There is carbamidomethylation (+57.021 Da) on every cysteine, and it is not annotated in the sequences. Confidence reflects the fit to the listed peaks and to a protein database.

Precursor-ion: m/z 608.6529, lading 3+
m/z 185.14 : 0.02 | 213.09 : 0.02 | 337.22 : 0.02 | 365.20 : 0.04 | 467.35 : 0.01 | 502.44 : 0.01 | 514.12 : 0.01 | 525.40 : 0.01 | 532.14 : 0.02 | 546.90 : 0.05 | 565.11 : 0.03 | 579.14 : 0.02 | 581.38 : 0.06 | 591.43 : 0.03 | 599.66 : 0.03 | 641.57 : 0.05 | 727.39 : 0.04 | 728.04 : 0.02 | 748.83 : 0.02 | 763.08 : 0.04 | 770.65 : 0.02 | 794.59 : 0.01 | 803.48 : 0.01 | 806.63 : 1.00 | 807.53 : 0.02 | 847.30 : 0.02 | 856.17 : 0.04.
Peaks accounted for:
| m/z | ion |
|---|---|
| 641.57 | y11²⁺ |
| 727.39 | y13²⁺ +GD |
| 763.08 | y14²⁺ +A |
| 806.63 | y15²⁺ +S |
| 856.17 | y16²⁺ +V |
| 213.09 | b2 +IV |
First choice: IVSAGDVHLEPMAVYSK(+8.01) (very likely)
Modifications: a heavy SILAC label on K17; Theoretical neutral mass: 1822.9379 Da; Intensity explained: 71%; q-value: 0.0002; Protein: Lipoprotein (NWMN_0782, A0A0H3K6X5); Residues: 102-118; Taxon: Staphylococcus aureus; Neutral mass: 1822.937 Da; Order not fixed by the main ion series: G5-D6, V7-K17

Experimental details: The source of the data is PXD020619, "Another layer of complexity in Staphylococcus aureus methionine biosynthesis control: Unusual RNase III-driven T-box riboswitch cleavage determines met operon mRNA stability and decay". The sample was taken from Staphylococcus aureus subsp. aureus str. Newman. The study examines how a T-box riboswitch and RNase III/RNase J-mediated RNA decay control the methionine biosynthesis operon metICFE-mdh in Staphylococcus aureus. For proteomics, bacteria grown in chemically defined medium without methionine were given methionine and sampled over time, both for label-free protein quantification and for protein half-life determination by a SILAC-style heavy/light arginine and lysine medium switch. Sample details: strain: Newman; material: cells; medium: chemically defined medium without methionine; treatment: methionine addition after methionine deprivation; dose: 10 mM methionine. Enzyme used for proteolysis: trypsin. Low-resolution MS/MS; allow 0.5 m/z on fragment masses.